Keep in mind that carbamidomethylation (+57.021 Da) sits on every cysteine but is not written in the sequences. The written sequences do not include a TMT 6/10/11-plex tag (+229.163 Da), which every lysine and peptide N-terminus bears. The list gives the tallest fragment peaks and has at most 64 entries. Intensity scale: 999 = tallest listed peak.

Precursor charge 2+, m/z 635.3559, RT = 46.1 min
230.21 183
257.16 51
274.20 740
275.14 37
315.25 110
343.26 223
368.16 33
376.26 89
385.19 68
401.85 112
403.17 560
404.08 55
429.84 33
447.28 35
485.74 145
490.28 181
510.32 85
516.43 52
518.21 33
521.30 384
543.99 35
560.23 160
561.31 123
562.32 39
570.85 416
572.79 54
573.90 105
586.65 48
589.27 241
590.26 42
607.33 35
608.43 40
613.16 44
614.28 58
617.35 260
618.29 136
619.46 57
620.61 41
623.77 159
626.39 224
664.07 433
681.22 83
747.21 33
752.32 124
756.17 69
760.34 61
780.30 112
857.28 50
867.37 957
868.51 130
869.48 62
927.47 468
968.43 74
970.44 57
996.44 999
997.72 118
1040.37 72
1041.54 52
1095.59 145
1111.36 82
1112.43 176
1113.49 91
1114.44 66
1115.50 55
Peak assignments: y(2) +VR 274.20, y(3) +E 403.17, y(4) +D 518.21, y(5) +Y 681.22, y(6) +V 780.30, y(7) +F 927.47, b(1) +I 343.26, b(2) +F 490.28, b(3) +V 589.27, b(4) +Y 752.32, b(5) +D 867.37, b(6) +E 996.44, b(7) +V 1095.59, y(2)-NH3 257.16, y(3)-H2O 385.19, a(1) 315.25, a(6) 968.43, parent-H2O++ 626.39, y(3) isotope 404.08, b(3) isotope 590.26, b(5) isotope 868.51
Match: IFVYDEVR
Posterior probability: 0.99
Next best: none found
PTMs: only the fixed ones
Formula: C57[13C]4H93N12[15N]O16
Error: +0.4 ppm
Cleavage: one end was not made by the enzyme
Stretches of unproven order: none

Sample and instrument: Sample from Homo sapiens. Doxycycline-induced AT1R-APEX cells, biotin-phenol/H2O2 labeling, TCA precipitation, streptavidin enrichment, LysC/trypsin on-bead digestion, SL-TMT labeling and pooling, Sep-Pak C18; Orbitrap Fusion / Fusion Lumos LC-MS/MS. Conditions of this sample: material: cells (streptavidin-enriched proximity-labeled proteins); genotype: doxycycline-inducible AT1R-APEX overexpression; extract: biotin-streptavidin enrichment; method: TMT multiplexed labeling, Orbitrap. Enzyme used for proteolysis: trypsin. Ion dissociation was performed by CID. Expect fragment mass errors of up to 0.5 m/z.